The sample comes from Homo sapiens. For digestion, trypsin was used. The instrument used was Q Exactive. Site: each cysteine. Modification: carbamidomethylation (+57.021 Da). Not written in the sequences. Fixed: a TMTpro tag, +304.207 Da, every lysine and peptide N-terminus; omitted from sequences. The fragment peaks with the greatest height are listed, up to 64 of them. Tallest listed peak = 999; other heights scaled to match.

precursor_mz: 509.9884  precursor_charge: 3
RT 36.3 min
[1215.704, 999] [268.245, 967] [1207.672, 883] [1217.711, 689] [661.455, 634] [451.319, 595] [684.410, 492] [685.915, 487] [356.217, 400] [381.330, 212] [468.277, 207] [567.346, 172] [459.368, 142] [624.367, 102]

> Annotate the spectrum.
451.32 y1
661.46 y3
468.28 b1
567.35 b2
624.37 b3

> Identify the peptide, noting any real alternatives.
YVGSRPIK (prob. 99%)

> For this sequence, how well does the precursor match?
That is an error of +0.2 ppm, since the calculated m/z is 509.9883.

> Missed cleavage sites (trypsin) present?
Missed cleavages: none.